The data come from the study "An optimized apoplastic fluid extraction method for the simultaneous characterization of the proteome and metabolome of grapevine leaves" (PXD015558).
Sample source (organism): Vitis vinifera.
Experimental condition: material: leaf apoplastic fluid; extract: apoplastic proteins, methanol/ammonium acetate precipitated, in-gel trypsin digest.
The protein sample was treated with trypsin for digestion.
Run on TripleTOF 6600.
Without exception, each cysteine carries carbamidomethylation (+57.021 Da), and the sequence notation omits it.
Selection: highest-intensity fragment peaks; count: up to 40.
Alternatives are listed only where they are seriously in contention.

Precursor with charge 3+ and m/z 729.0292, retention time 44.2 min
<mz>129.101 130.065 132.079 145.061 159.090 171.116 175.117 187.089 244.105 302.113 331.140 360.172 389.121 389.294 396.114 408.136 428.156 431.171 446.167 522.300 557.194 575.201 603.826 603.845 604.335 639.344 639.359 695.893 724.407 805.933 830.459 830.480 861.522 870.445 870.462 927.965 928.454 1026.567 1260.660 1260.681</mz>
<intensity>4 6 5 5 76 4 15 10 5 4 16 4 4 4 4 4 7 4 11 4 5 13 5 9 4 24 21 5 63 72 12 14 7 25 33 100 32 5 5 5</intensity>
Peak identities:
175.117 y1 +R
830.480 y8
522.300 y10(2+) +GR
603.826 y11(2+) +Y
639.359 y12(2+) +A
695.893 y13(2+) +I
724.407 y14(2+) +G
805.933 y15(2+) +Y
870.462 y16(2+) +E
927.965 y17(2+) +D
145.061 b2 +SG
331.140 b3 +W
446.167 b4 +D
575.201 b5 +E
1026.567 y10-NH3
1260.660 y12-NH3
428.156 b4-H2O
557.194 b5-H2O
171.116 int. GI
244.105 int. GW
302.113 int. WD
408.136 int. DEY
159.090 immonium W
604.335 y11(2+) isotope
928.454 y17(2+) isotope
Proposed peptides: {"SGWDEYGIAYGRPSSGITIR": "firm"}
Modified residues: none; Calculated mass: 2184.0600 Da; Error: +2.6 ppm; Cleavages seen: 11 of 19; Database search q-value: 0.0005; Observed mass: 2184.066 Da